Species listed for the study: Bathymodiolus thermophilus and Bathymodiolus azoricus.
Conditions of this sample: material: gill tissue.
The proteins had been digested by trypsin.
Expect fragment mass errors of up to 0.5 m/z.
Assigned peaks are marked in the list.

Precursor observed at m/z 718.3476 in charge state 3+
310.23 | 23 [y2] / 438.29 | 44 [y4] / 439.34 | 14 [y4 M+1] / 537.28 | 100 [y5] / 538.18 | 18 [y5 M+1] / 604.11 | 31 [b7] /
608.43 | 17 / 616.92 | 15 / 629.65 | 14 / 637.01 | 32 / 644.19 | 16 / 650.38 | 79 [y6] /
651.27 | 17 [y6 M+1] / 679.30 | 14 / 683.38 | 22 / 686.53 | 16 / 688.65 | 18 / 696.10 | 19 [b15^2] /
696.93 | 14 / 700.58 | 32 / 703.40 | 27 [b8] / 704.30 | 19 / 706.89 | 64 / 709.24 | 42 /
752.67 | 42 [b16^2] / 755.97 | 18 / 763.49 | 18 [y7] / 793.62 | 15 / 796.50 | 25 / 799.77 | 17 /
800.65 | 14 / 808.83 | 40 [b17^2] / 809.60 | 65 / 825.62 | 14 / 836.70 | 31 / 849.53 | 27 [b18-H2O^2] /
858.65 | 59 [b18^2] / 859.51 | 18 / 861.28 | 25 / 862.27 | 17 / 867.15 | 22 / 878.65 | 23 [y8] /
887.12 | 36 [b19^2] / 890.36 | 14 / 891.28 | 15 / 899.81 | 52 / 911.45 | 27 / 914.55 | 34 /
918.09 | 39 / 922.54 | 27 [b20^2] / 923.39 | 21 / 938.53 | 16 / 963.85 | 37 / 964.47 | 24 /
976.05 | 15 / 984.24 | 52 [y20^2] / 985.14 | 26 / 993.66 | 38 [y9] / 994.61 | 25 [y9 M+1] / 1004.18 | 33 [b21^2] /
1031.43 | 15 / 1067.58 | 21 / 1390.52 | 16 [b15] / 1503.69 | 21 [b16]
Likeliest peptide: SVSSAGDVN(+0.98)GDGLDDLIVGAYK
Probability correct: 0.80
Precursor neutral mass: 2152.021 Da